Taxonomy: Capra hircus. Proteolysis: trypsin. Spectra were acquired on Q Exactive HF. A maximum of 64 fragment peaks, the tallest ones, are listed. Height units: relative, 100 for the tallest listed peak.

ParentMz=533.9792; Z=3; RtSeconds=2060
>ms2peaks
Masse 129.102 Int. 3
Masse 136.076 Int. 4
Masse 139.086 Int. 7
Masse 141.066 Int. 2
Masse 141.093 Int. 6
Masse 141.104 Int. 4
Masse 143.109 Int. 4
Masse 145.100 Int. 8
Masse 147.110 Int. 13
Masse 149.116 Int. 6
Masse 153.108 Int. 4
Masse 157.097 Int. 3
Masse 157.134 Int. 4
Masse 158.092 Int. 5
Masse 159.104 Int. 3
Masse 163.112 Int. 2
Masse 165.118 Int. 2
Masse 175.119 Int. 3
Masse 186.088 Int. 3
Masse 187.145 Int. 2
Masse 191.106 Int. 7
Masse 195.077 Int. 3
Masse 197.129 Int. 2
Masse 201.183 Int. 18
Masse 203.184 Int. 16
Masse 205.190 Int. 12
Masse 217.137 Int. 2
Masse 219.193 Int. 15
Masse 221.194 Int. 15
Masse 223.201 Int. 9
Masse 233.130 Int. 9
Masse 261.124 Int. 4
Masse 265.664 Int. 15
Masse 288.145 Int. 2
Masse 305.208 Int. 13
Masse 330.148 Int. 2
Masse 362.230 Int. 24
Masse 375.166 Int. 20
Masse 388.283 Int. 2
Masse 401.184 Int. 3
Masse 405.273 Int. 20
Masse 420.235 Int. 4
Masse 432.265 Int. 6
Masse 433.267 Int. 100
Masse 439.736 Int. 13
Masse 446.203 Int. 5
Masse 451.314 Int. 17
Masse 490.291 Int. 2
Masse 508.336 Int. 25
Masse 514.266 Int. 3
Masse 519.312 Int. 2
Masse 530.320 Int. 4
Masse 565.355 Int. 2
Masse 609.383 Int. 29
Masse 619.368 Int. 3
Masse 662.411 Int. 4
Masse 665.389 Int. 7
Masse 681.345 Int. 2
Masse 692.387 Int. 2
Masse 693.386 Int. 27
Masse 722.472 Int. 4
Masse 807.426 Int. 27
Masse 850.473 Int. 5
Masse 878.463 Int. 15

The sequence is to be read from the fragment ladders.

With m/z 533.9792 and charge 3+, the precursor has a neutral mass of 1598.916 Da.

The y ions, taken from the C-terminus, build up from water plus a proton (19.018):
y1 451.314: +432.296 = K(+304.21)
y2 508.336: +57.022 = G
y3 609.383: +101.047 = T
y4 722.472: +113.089 = L/I
MH+ - last y ion: 877.45 = a gap that this step does not resolve

Series: b; read from: N-terminus; start: a proton (1.007):
b1 362.230: +361.223 = G with the terminal +304.21
b2 433.267: +71.037 = A
b3 530.320: +97.053 = P
b4 693.386: +163.066 = Y
b5 807.426: +114.040 = N
b6 878.463: +71.037 = A

Answer: the peptide is [+304.2054]-GAPYNALTGK[+304.2054], with calculated mass 1598.924 Da. The steps do not tell L from I, so the letters chosen there are not shown by the ladders.

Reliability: 99%
Fragment annotation: y1 at 451.314, y2 at 508.336, y3 at 609.383, y4 at 722.472, b1 at 362.230, b2 at 433.267, b3 at 530.320, b4 at 693.386, b5 at 807.426, b6 at 878.463, a2 at 405.273, a4 at 665.389, int. NA-CO at 158.092, int. NA at 186.088, int. PY at 261.124, int. PYN at 375.166, int. APYN at 446.203, Y immonium at 136.076, cleaved tag at 305.208